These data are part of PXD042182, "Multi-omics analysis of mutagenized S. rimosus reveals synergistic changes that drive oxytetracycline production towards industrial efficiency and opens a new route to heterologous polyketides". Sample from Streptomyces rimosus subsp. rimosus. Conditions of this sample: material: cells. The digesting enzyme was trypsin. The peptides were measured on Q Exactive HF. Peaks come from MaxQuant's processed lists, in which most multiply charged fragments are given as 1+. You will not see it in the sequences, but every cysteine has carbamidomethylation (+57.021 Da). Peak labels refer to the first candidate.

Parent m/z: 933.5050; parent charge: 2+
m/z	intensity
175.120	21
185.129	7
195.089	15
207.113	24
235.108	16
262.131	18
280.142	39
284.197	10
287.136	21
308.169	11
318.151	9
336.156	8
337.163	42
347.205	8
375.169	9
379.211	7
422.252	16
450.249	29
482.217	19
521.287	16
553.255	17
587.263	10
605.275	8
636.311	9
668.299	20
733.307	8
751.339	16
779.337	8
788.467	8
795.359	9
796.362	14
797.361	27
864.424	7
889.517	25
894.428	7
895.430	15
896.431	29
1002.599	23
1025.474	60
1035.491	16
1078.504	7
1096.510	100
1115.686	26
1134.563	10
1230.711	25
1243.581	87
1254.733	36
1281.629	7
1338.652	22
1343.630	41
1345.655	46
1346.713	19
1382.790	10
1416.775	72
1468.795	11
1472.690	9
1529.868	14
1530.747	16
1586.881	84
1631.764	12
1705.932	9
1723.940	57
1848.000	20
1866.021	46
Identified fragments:
175.120  y1 +R
347.205  y3 +TA
788.467  y7
889.517  y8 +T
1002.599  y9 +L
1115.686  y10 +L
1230.711  y11 +D
1416.775  y13 +AD
1529.868  y14 +L
1586.881  y15 +G
1723.940  y16 +H
280.142  b3 +AAH
337.163  b4 +G
450.249  b5 +L
521.287  b6 +A
636.311  b7 +D
751.339  b8 +D
864.424  b9 +L
1705.932  y16-H2O
262.131  b3-H2O
422.252  a5
1866.021  precursor
379.211  AHGL internal
Suggested sequence: AAHGLADDLLTNTLLTAR
ID confidence: 0.99
Modifications: none
Elemental formula: C80H136N24O27
Calculated mass: 1865.0007 Da
Bond coverage: 12 of 17
Protein's organism: Streptomyces rimosus
Observed mass: 1864.995 Da
Order not shown by the fragments: N12-L15, T16-A17